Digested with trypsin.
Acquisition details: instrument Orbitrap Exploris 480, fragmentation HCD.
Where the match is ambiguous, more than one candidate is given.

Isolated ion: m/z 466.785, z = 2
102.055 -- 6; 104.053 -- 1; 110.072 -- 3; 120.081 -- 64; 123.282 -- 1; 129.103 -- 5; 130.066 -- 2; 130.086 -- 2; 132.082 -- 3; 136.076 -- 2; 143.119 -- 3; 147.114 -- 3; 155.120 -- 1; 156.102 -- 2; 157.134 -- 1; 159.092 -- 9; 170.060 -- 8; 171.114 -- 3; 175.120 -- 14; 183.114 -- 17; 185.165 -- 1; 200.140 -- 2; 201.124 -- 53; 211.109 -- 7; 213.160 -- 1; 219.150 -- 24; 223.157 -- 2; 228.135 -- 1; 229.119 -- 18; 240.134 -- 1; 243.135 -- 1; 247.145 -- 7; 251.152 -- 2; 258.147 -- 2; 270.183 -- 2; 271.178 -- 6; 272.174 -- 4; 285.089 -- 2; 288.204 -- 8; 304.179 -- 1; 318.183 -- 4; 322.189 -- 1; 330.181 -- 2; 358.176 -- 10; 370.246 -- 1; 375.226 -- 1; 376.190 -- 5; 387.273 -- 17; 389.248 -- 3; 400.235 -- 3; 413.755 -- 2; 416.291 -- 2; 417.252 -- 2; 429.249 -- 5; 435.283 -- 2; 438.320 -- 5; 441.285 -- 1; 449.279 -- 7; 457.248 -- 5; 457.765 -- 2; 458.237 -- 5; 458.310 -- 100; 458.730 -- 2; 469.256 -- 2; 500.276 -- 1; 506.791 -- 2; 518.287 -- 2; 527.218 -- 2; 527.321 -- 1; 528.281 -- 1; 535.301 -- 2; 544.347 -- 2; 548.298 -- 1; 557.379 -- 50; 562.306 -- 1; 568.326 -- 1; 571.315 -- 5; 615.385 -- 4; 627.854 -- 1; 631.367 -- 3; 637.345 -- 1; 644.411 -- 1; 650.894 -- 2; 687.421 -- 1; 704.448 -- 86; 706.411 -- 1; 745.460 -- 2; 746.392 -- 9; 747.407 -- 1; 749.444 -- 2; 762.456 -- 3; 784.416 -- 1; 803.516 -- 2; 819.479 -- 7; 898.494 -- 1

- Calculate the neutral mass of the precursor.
  Mass (neutral) 931.555 Da, computed as (m/z − 1.00728) × 2.

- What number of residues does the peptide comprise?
  8 residues in total.

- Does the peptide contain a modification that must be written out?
  Nope.

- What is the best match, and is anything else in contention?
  {"EVFVAVLR": "99%"}

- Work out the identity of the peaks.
  102.055 (a1); 120.081 (imm(F)); 143.119 (internal VA-CO); 171.114 (internal VA); 175.120 (y1); 185.165 (internal VL-CO); 201.124 (a2); 211.109 (b2-H2O); 213.160 (internal VL); 219.150 (internal VF-CO); 229.119 (b2); 247.145 (internal VF); 270.183 (internal VAV); 271.178 (y2-NH3); 288.204 (y2); 318.183 (internal FVA); 358.176 (b3-H2O); 370.246 (y3-NH3); 376.190 (b3); 387.273 (y3); 417.252 (internal VFVA); 441.285 (y4-NH3); 457.248 (b4-H2O); 458.310 (y4); 528.281 (b5-H2O); 557.379 (y5); 687.421 (y6-NH3); 704.448 (y6); 803.516 (y7)

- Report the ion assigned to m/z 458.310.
  The ion y4 accounts for m/z 458.310: the last 4 residues (AVLR), charge 1+.

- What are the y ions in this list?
  y1, y2, y3, y4, y5, y6 and y7.